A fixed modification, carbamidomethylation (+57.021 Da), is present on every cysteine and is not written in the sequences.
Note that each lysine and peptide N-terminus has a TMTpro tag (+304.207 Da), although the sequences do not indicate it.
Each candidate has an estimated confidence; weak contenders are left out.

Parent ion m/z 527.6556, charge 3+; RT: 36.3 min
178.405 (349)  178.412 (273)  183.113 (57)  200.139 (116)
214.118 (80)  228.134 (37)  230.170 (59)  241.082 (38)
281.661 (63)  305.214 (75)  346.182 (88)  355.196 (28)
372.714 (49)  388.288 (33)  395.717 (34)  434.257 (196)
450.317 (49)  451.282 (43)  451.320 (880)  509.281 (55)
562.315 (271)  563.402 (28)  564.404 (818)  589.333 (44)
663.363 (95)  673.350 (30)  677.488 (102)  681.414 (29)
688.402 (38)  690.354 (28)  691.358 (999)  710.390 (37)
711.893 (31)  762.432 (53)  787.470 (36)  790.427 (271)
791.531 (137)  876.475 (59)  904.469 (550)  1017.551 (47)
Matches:
- EQEVNILK, probability 99%
Mass error: +1.2 ppm | Protein match: Myosin-9 (MYH9, P35579) | Position in protein: 1166-1173 | Taxon: Homo sapiens | Measured neutral mass: 1579.945 Da
Fragment matches:
y1	451.320
y2	564.404
y3	677.488
y4	791.531
b1	434.257
b2	562.315
b3	691.358
b4	790.427
b5	904.469
b6	1017.551
b3-H2O	673.350
a3	663.363
a4	762.432
a5	876.475
int NI-CO	200.139
int VN	214.118
int NI	228.134
whole tag	305.214

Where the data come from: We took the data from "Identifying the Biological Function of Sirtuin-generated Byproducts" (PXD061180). Sample origin: Homo sapiens. Experimental condition: strain: HCT116; material: cell lysate; extract: soluble fraction after 48-58 °C heat gradient; multiplexed treatments: water control, O-acetyl-ADP-ribose, ADP-ribose, nicotinamide, NAD, AMP (1 mM each). Protein digestion was performed with trypsin. MS instrument: Orbitrap Fusion Lumos | fragmentation: HCD.